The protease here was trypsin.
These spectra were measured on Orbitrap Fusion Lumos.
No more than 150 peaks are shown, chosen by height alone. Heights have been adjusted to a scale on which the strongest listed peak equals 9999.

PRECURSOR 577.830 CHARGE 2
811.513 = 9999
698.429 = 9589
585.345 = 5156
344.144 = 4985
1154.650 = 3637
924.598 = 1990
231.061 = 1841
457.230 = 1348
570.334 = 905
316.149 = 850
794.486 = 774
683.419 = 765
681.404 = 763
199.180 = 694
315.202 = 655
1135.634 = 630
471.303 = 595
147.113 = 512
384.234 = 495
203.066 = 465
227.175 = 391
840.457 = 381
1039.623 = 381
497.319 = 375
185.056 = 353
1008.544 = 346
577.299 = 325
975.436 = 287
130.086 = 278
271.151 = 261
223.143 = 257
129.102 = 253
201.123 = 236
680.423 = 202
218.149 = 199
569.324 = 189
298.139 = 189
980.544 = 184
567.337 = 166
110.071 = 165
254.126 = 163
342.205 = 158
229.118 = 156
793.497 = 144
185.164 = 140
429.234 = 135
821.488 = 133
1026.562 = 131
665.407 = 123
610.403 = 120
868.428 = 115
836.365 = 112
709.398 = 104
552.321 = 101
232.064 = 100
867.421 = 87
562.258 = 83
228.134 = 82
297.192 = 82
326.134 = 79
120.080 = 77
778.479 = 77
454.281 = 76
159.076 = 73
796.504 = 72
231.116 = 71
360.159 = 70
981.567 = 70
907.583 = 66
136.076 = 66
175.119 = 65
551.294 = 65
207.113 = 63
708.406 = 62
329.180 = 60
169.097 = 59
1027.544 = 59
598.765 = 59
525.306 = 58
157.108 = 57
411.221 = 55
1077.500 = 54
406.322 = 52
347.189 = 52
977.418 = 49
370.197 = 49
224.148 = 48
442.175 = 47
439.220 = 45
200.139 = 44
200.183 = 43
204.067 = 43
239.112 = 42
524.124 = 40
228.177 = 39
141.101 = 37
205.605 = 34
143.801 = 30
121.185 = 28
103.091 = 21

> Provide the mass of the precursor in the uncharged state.
By the relation M = (m/z − 1.00728) × 2, M is 1153.645 Da.

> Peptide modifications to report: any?
Nope.

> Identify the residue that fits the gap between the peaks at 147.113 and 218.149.
The residue mass of alanine (A) is 71.037, which matches the gap of 71.036.

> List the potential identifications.
DDILINRPAK
Confidence: 99%

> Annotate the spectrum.
y7 (811.51), y6 (698.43), y5 (585.35), b3 (344.14), prec (1154.65), y8 (924.60), b2 (231.06), b4 (457.23), a3 (316.15), y7-NH3 (794.49), y6-NH3 (681.40), internal IL-CO (199.18), y3 (315.20), y4 (471.30), y1 (147.11), internal INR (384.23), a2 (203.07), internal IL (227.18), b7 (840.46), y9 (1039.62), internal LINR (497.32), b9 (1008.54), y1-NH3 (130.09), internal NR (271.15), y1-H2O (129.10), y2-NH3 (201.12), y2 (218.15), a9 (980.54), internal DI (229.12), a4 (429.23), b2 iso1 (232.06), internal IN (228.13), y3-H2O (297.19), b3-H2O (326.13), y4-NH3 (454.28), internal PA (169.10), b4-H2O (439.22), y2-H2O (200.14), internal IL-CO iso1 (200.18), a2 iso1 (204.07), internal IL iso1 (228.18), internal PA-CO (141.10)

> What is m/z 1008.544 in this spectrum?
m/z 1008.544 is b9: the first 9 residues (DDILINRPA), charge 1+.

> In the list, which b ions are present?
b2, b3, b4, b7 and b9.

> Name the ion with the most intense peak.
You are looking at y7 at m/z 811.513, which corresponds to the last 7 residues (LINRPAK), charge 1+.